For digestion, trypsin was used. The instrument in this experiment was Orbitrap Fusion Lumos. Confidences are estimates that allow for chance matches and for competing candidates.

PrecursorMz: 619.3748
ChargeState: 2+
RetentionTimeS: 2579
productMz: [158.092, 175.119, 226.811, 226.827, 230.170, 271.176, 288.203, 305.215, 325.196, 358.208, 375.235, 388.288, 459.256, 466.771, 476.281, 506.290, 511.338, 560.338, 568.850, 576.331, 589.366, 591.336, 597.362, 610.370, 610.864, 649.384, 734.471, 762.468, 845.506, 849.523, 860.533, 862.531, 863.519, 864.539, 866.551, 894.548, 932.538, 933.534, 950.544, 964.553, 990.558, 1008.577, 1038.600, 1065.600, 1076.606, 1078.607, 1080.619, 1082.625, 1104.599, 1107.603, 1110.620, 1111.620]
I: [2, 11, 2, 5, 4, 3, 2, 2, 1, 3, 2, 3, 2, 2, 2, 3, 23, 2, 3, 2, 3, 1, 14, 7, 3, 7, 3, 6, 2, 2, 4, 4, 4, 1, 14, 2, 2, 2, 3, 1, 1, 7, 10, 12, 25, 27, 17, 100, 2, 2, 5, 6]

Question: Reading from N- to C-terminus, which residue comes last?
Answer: Arginine, symbol R.

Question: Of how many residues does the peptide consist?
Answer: The peptide is 8 residues long.

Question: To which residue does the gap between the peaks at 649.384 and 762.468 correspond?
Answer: Here the gap is 113.084, a match for leucine or isoleucine (L/I) with its residue mass of 113.084.

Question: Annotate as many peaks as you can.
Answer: 175.119 (y1) | 288.203 (y2) | 375.235 (y3) | 476.281 (y4) | 589.366 (y5) | 511.338 (y6 2+) | 568.850 (y7 2+) | 649.384 (b3) | 762.468 (b4) | 863.519 (b5) | 950.544 (b6) | 158.092 (y1-NH3) | 271.176 (y2-NH3) | 358.208 (y3-NH3) | 459.256 (y4-NH3) | 560.338 (y7-NH3 2+) | 845.506 (b5-H2O) | 932.538 (b6-H2O) | 466.771 (b6-H2O 2+) | 734.471 (a4) | 610.370 (precursor-H2O 2+) | 610.864 (precursor-NH3 2+) | 305.215 (intact tag) | 933.534 (b6-H2O 13C)

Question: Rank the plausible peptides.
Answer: TDK[+304.2071]LTSLR
Estimated confidence: 99%

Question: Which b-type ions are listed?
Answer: b3, b4, b5 and b6.

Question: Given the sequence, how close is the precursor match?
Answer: That is an error of -1.0 ppm, since the calculated m/z is 619.3754.

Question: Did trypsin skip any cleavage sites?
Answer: 1 (after K3).

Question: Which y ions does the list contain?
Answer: y1, y2, y3, y4, y5, y6 and y7.